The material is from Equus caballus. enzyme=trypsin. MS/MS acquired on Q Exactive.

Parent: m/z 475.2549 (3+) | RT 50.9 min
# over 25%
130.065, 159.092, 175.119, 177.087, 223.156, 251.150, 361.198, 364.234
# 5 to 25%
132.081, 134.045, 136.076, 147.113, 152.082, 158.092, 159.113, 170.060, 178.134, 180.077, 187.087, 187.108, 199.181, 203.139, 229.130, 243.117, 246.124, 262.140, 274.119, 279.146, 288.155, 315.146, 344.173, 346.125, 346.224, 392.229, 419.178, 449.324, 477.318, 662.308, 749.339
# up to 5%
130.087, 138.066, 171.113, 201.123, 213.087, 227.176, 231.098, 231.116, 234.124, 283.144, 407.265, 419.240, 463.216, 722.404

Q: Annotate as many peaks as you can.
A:
* 158.092 = y1-17
* 159.092 = Imm-W
* 175.119 = y1
* 199.181 = a2
* 223.156 = LH-28 internal
* 227.176 = b2
* 246.124 = SW-28 internal
* 251.150 = LH internal
* 274.119 = SW internal
* 344.173 = y2-17
* 346.224 = b3-18
* 361.198 = y2
* 364.234 = b3
* 449.324 = a4
* 477.318 = b4
* 662.308 = y4
* 749.339 = y5

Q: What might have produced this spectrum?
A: {"ILHLPTSWDWR": "almost certain"}

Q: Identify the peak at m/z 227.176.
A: Peak at m/z 227.176, assigned b2: the first 2 residues (IL), charge 1+.